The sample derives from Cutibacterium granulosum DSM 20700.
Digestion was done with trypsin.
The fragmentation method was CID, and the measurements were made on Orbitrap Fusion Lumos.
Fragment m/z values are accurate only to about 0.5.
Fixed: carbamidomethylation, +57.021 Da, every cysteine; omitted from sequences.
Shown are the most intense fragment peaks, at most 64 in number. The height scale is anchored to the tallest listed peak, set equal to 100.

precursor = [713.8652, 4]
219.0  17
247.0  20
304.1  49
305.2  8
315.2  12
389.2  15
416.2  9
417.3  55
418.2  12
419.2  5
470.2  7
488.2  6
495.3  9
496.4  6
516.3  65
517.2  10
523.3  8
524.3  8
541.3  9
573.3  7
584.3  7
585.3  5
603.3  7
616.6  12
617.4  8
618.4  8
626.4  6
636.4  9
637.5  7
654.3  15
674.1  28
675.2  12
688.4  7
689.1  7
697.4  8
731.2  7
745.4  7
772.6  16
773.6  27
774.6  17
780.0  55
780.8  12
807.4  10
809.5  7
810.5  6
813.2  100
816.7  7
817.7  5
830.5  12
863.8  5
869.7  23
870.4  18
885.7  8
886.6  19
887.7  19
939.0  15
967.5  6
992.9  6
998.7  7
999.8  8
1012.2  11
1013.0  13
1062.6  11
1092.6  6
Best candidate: DMGLVSQVFDEATLNSLAGHLAIGHTR
Certainty: 98%
Also possible: none found
Modifications: none
Calculated mass: 2851.4287 Da
Mass error: +1.1 ppm
Protein: Amidophosphoribosyltransferase (purF, U1GEA0)
Taxon: Cutibacterium granulosum
Ions assigned: 219.0 = a2 | 247.0 = b2 | 304.1 = b3 | 389.2 = a4 | 417.3 = b4 | 418.2 = b4 M+1 | 470.2 = y4 | 488.2 = a5 | 516.3 = b5 | 517.2 = b5 M+1 | 603.3 = b6 | 636.4 = y6-H2O | 654.3 = y6 | 674.1 = y13^2 | 688.4 = b13-H2O^2 | 697.4 = b13^2 | 780.0 = y22^3 | 813.2 = y23^3 | 816.7 = y16^2 | 830.5 = b8 | 869.7 = y25^3 | 886.6 = y8-H2O | 1012.2 = y19^2 | 1092.6 = b10